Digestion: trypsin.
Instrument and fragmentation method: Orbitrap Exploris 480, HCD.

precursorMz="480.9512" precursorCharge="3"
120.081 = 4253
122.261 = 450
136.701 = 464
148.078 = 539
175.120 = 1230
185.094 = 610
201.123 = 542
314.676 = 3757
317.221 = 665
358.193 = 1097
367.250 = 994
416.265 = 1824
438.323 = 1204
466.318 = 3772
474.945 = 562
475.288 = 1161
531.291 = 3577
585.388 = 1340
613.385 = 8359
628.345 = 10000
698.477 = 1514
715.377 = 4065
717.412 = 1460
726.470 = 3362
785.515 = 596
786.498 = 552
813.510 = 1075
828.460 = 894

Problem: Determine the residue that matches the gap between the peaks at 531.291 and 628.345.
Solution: The distance between the peaks is 97.054, which fits the residue mass of proline (P), 97.053.

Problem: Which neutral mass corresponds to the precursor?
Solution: 1439.832 Da, obtained as 3 × (m/z − 1.00728).

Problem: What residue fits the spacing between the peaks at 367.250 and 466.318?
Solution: The gap equals 99.068 and corresponds to valine (V), which has a residue mass of 99.068.

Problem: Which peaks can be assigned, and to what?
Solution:
- 175.12: y1
- 416.27: y3
- 531.29: y4
- 628.35: y5
- 314.68: y5^2
- 715.38: y6
- 358.19: y6^2
- 828.46: y7
- 367.25: b3
- 466.32: b4
- 613.39: b5
- 726.47: b6
- 813.51: b7
- 438.32: a4
- 585.39: a5
- 698.48: a6
- 474.95: precursor-H2O^3
- 185.09: int SP
- 201.12: int LS
- 120.08: immonium F

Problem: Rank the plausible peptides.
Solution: {"RPLVFLSPDQIR": "99%"}

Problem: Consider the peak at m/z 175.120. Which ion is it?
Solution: m/z 175.120 is labelled y1, which refers to the last residue (R), charge 1+.

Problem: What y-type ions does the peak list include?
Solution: y1, y3, y4, y5, y6 and y7.

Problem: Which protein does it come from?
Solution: Uncharacterized protein (C3Y92_08545, A0A4P6HL54, Solidesulfovibrio carbinolicus), residues 75 to 86.